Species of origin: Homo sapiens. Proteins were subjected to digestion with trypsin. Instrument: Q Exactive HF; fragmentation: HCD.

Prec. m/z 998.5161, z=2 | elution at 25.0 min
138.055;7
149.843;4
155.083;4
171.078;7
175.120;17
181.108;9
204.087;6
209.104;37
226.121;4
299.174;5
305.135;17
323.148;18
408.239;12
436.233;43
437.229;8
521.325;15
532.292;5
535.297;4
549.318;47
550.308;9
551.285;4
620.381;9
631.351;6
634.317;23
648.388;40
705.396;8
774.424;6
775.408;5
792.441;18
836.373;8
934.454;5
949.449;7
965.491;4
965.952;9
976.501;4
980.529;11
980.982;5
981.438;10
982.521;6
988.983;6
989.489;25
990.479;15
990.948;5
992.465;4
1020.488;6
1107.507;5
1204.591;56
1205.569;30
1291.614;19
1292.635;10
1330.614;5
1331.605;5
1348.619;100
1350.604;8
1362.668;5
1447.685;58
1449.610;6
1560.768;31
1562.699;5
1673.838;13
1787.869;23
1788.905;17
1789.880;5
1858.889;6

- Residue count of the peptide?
  It has 19 residues.

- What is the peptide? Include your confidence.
  HANLLVGSPSALSDQTTER
How sure: 0.99

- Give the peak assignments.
  y1 +R	175.120
y5	634.317
y7 +SD	836.373
y8 +L	949.449
y9 +A	1020.488
y10 +S	1107.507
y11 +P	1204.591
y12 +S	1291.614
y13 +G	1348.619
y14 +V	1447.685
y15 +L	1560.768
y16 +L	1673.838
b2 +HA	209.104
b3 +N	323.148
b4 +L	436.233
b5 +L	549.318
b6 +V	648.388
b7 +G	705.396
b8 +S	792.441
y13-H2O	1330.614
y13-NH3	1331.605
b3-H2O	305.135
b5-NH3	532.292
b6-NH3	631.351
b8-H2O	774.424
b8-NH3	775.408
a2	181.108
a4	408.239
parent-H2O^2	989.489
internal ANL	299.174

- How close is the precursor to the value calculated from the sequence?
  The theoretical m/z is 998.5083, which gives an error of +7.8 ppm.

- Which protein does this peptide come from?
  Aspartate dehydrogenase domain-containing protein (ASPDH, A6ND91), residues 90 to 108.

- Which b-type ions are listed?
  b2, b3, b4, b5, b6, b7 and b8.